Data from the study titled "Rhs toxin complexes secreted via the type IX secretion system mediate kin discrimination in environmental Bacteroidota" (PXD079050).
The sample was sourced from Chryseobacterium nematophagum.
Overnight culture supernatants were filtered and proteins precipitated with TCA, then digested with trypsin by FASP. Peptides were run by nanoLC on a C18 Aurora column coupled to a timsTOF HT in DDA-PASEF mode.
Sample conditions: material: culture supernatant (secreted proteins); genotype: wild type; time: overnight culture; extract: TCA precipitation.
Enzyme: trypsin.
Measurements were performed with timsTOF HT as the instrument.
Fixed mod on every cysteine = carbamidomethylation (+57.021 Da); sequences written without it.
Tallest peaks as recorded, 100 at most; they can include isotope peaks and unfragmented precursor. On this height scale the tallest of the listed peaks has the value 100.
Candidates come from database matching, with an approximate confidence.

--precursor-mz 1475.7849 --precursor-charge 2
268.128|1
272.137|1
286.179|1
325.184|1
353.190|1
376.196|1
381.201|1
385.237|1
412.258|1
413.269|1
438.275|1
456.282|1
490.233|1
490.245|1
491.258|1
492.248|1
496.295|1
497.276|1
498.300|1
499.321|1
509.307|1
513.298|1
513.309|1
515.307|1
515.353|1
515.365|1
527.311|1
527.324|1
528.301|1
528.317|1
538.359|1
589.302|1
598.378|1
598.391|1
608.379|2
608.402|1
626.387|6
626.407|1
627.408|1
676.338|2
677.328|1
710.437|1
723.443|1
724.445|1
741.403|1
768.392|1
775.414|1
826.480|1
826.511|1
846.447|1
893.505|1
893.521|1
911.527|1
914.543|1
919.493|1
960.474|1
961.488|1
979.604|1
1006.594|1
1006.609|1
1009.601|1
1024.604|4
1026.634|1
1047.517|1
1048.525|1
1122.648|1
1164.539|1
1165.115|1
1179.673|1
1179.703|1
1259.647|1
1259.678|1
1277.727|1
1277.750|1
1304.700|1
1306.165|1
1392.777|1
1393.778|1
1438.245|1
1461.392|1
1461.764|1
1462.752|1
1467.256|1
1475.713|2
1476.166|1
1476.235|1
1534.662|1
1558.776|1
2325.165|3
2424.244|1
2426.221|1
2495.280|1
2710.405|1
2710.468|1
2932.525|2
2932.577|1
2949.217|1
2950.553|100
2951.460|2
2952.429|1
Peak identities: 376.20: y3, 490.23: y4, 589.30: y5, 676.34: y6, 846.45: y8, 1047.52: y10, 1259.68: y12, 1558.78: y15, 2325.17: y23, 2424.24: y24, 2495.28: y25, 456.28: b4, 527.32: b5, 626.39: b6, 723.44: b7, 911.53: b9, 1024.60: b10, 1277.75: b13, 1392.78: b14, 272.14: y2-NH3, 325.18: b3-H2O, 438.28: b4-H2O, 509.31: b5-H2O, 608.38: b6-H2O, 893.51: b9-H2O, 1006.59: b10-H2O, 499.32: a5, 598.39: a6, 1467.26: precursor-NH3++, 2950.55: precursor, 724.45: b7 iso1, 1048.53: y10 iso1, 1393.78: b14 iso1
Potential peptides:
#1 LQTLAVPTSIPGVDPSDIVSNAVSVNSNR (confidence 60%)
Observed mass: 2949.555 Da